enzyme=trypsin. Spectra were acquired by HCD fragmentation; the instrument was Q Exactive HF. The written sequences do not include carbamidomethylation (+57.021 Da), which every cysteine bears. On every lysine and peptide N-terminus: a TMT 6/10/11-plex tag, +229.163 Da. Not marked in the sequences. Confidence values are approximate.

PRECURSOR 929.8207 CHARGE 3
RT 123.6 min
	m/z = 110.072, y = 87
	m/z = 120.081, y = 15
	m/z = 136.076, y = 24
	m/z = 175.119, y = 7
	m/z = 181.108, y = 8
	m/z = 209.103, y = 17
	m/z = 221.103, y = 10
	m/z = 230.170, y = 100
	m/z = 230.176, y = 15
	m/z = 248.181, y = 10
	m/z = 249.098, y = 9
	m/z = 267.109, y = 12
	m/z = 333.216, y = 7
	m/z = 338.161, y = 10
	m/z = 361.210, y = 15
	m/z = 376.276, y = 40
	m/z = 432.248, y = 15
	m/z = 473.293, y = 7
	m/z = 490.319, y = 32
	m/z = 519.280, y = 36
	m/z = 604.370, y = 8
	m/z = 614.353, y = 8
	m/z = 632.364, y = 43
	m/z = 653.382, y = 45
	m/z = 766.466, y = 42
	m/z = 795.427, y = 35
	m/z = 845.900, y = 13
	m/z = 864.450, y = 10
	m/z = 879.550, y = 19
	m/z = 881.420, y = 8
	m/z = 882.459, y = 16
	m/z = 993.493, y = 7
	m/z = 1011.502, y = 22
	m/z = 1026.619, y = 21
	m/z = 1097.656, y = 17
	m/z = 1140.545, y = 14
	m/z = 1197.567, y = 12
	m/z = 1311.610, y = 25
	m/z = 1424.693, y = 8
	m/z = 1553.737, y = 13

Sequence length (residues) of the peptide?
Residue count: 20.

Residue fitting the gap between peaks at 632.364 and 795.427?
Gap 163.063: tyrosine (Y), residue mass 163.063.

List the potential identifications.
MASIYSEEGNIEHAFILYNK
Probability: 0.99

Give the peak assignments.
110.07 is immonium H, 120.08 is immonium F, 136.08 is immonium Y, 181.11 is int(HA-CO), 209.10 is int(HA), 230.17 is intact tag, 249.10 is int(EH-H2O), 267.11 is int(EH), 333.22 is a1, 361.21 is b1, 376.28 is y1, 432.25 is b2, 473.29 is y2-NH3, 490.32 is y2, 519.28 is b3, 604.37 is a4, 614.35 is b4-H2O, 632.36 is b4, 653.38 is y3, 766.47 is y4, 795.43 is b5, 845.90 is b13++, 864.45 is b6-H2O, 879.55 is y5, 881.42 is b14++, 882.46 is b6, 993.49 is b7-H2O, 1011.50 is b7, 1026.62 is y6, 1097.66 is y7, 1140.55 is b8, 1197.57 is b9, 1311.61 is b10, 1424.69 is b11, 1553.74 is b12

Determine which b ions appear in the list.
b1, b2, b3, b4, b5, b6, b7, b8, b9, b10, b11, b12, b13 and b14.

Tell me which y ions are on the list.
y1, y2, y3, y4, y5, y6 and y7.

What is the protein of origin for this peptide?
STAM-binding protein (STAMBP, O95630), residues 46 to 65.

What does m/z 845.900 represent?
The peak at m/z 845.900 is assigned to b13++, which represents the first 13 residues (MASIYSEEGNIEH), charge 2+.